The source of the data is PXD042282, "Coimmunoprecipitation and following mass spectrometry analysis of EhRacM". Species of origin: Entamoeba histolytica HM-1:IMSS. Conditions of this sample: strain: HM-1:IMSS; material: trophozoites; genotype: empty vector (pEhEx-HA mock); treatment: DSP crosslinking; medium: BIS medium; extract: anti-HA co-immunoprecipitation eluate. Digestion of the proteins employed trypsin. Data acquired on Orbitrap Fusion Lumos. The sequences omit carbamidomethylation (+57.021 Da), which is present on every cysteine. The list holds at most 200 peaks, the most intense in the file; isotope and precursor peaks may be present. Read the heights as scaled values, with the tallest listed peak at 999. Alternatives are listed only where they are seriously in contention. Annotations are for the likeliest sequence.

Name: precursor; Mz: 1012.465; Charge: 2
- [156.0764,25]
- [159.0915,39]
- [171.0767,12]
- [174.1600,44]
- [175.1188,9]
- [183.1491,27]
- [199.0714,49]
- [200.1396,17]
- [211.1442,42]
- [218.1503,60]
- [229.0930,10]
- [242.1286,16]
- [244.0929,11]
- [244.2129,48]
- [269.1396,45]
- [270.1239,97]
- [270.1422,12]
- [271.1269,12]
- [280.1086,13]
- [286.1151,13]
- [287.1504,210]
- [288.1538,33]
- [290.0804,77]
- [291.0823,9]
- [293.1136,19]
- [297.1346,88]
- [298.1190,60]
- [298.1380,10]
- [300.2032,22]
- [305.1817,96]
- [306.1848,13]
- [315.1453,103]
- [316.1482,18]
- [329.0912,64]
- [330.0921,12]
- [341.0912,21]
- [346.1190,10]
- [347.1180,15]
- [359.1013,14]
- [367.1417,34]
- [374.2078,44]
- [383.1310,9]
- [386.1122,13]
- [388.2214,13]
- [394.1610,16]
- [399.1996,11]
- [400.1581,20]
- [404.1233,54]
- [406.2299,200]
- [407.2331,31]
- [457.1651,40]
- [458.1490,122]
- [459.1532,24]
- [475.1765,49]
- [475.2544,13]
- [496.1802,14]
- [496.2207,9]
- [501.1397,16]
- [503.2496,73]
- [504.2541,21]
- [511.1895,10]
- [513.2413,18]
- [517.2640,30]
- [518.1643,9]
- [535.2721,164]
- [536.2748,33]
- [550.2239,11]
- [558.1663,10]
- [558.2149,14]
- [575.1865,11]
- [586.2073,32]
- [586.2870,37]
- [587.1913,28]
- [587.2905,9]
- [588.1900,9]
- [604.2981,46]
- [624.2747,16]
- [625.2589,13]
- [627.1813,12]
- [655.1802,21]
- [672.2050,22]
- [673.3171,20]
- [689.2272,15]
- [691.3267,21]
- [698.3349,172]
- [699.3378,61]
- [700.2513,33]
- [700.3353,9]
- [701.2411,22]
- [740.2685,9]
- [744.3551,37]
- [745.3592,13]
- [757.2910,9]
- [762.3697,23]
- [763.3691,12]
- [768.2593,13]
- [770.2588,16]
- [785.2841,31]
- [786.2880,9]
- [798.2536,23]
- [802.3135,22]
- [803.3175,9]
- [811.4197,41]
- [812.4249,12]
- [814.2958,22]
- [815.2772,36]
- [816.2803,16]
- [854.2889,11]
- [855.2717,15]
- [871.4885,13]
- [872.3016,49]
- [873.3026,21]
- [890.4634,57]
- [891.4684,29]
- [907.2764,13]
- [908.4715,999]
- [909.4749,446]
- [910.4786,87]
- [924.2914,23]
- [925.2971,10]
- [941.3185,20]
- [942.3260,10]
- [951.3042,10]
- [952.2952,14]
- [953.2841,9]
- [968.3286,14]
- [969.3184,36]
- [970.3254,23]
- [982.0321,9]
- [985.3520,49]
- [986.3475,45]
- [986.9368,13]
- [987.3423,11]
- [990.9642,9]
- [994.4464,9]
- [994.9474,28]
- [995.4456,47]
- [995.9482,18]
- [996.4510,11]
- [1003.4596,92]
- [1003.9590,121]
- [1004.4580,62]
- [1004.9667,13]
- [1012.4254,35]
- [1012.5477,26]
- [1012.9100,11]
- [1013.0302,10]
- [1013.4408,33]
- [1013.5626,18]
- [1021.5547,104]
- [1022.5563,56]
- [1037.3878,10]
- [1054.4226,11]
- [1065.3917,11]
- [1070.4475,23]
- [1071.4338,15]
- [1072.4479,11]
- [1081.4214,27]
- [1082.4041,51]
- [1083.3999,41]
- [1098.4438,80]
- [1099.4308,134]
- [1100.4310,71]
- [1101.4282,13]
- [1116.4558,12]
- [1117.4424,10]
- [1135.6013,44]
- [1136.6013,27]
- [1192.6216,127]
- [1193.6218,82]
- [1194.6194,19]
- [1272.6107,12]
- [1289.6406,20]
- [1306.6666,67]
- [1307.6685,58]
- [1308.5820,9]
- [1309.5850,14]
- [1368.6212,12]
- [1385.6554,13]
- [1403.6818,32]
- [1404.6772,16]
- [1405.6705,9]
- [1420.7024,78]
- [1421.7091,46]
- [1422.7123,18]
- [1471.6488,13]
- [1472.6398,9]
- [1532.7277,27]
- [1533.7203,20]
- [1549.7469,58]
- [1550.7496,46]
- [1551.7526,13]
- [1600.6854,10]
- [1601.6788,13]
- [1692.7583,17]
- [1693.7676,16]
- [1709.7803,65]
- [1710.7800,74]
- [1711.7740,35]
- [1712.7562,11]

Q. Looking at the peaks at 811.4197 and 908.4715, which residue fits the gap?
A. That is a gap of 97.0518, so it matches proline (P) (residue mass 97.0528).

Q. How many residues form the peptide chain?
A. A total of 17 residues.

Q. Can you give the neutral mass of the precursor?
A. The m/z less the proton mass (1.00728), all multiplied by 2, is 2022.915 Da.

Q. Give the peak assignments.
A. y2 = 218.1503, y3 = 305.1817, y4 = 406.2299, y5 = 535.2721, y6 = 698.3349, y7 = 811.4197, y8 = 908.4715, y9 = 1021.5547, y10 = 1135.6013, y11 = 1192.6216, y12 = 1306.6666, y13 = 1420.7024, y14 = 1549.7469, y15 = 1709.7803, b2 = 315.1453, b3 = 475.1765, b9 = 1116.4558, y2-H2O = 200.1396, y4-H2O = 388.2214, y5-H2O = 517.2640, y8-H2O = 890.4634, y12-NH3 = 1289.6406, y13-NH3 = 1403.6818, y14-NH3 = 1532.7277, y15-NH3 = 1692.7583, b2-H2O = 297.1346, b2-NH3 = 298.1190, b3-H2O = 457.1651, b3-NH3 = 458.1490, b4-H2O = 586.2073, b4-NH3 = 587.1913, b5-H2O = 700.2513, b5-NH3 = 701.2411, b6-H2O = 814.2958, b6-NH3 = 815.2772, b7-NH3 = 872.3016, b8-H2O = 985.3520, b9-H2O = 1098.4438, b9-NH3 = 1099.4308, b11-H2O = 1308.5820, b12-H2O = 1471.6488, b13-H2O = 1600.6854, b13-NH3 = 1601.6788, a2 = 287.1504, p-H2O 2+ = 1003.4596, internal IP-CO = 183.1491, internal IP = 211.1442, internal NN = 229.0930, internal EN = 244.0929, internal NNG = 286.1151, internal CE = 290.0804, internal YE = 293.1136, internal WC = 347.1180, internal PLY = 374.2078, internal CEN-H2O = 386.1122, internal YET = 394.1610, internal NGNI = 399.1996, internal NNGN = 400.1581, internal CEN = 404.1233, internal PLYE = 503.2496, internal CENN = 518.1643, internal PLYET = 604.2981, internal PLYETS = 691.3267, imm W = 159.0915, a2 isotope = 288.1538, internal CE isotope = 291.0823, b2-H2O isotope = 298.1380, y3 isotope = 306.1848, b2 isotope = 316.1482, y4 isotope = 407.2331, b3-NH3 isotope = 459.1532, internal PLYE isotope = 504.2541, y5 isotope = 536.2748, b4-NH3 isotope = 588.1900, y6 isotope = 699.3378, y6 2nd isotope = 700.3353, y7 isotope = 812.4249, b6-NH3 isotope = 816.2803, b7-NH3 isotope = 873.3026, y8-H2O isotope = 891.4684, y8 isotope = 909.4749, y8 2nd isotope = 910.4786, b8-H2O isotope = 986.3475, b8-H2O 2nd isotope = 987.3423, p-H2O 2+ isotope = 1003.9590, p-H2O 2+ 2nd isotope = 1004.4580, p-H2O 2+ 3rd isotope = 1004.9667, y9 isotope = 1022.5563, b9-NH3 isotope = 1100.4310, b9-NH3 2nd isotope = 1101.4282, y10 isotope = 1136.6013, y11 isotope = 1193.6218, y11 2nd isotope = 1194.6194, y12 isotope = 1307.6685, b11-H2O isotope = 1309.5850, y13-NH3 isotope = 1404.6772, y13-NH3 2nd isotope = 1405.6705, y13 isotope = 1421.7091, y13 2nd isotope = 1422.7123, b12-H2O isotope = 1472.6398, y14-NH3 isotope = 1533.7203, y14 isotope = 1550.7496, y14 2nd isotope = 1551.7526, y15-NH3 isotope = 1693.7676, y15 isotope = 1710.7800, y15 2nd isotope = 1711.7740

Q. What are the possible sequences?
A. QWCENNGNIPLYETSAK
How sure: 0.99

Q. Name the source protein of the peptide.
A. Ras-related protein Rab-7b (EHI_169280, A0A8U0WP57), residues 145 to 161.

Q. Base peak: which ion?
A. The ion observed at m/z 908.4715 is y8. It represents the last 8 residues (PLYETSAK), charge 1+.